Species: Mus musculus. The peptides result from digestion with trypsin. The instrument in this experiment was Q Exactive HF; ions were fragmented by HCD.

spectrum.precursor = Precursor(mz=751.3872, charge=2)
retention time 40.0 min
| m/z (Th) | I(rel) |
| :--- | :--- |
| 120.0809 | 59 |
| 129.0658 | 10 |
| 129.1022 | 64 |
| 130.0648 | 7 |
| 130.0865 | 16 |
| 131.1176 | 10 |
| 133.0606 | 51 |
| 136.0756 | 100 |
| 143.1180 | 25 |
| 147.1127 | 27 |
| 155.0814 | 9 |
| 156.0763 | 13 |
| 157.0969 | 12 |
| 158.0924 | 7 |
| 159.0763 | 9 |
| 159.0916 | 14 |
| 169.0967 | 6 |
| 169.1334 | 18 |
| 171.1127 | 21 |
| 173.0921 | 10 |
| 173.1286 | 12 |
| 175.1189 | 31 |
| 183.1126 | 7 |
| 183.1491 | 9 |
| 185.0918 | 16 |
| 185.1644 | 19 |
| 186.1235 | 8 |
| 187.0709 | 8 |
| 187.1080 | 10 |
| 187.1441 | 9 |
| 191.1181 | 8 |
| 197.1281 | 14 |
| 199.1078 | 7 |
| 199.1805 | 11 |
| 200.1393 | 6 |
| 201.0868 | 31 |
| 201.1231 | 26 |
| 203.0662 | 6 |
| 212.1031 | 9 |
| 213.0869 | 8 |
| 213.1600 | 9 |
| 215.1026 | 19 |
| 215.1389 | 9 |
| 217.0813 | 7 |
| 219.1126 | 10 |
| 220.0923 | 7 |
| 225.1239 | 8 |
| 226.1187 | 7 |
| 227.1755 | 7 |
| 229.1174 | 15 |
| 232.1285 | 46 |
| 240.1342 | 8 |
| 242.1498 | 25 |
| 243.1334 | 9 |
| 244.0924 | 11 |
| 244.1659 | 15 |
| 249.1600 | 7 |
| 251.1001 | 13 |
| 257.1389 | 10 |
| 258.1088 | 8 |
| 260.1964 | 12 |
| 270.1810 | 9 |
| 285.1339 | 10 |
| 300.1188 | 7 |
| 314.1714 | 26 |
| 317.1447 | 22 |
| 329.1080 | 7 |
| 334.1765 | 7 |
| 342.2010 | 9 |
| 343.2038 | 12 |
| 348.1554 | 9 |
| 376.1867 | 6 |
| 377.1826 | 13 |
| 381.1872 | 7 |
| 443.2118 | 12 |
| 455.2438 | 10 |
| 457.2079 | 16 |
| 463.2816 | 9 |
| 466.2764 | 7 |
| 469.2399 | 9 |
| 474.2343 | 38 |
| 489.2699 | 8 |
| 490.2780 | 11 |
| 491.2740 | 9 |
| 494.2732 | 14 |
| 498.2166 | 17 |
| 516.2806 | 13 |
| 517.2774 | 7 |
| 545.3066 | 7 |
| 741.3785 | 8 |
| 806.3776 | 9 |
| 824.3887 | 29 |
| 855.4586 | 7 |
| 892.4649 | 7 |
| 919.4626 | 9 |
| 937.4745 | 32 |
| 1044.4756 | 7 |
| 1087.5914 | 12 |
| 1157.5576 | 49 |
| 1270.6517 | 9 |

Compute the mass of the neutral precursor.
The value is 1500.760 Da, the product of (m/z − 1.00728) and 2.

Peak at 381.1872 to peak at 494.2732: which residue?
Delta = 113.0860; match: leucine or isoleucine (L/I) (residue mass 113.0841).

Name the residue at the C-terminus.
Asparagine (N)

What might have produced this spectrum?
VGSHITGGDIYGIVN
Certainty: near certain, 99%

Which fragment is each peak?
129.10 a2, 133.06 y1, 136.08 imm. Y, 157.10 b2, 215.10 y2-17, 226.12 b3-18, 232.13 y2, 270.18 int. GIV, 334.18 int. IYG, 381.19 b4, 466.28 a5, 469.24 b10^2, 494.27 b5, 806.38 b9-18, 824.39 b9, 919.46 b10-18, 937.47 b10, 1157.56 b12, 1270.65 b13

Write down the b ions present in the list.
b2, b4, b5, b9, b10, b12 and b13.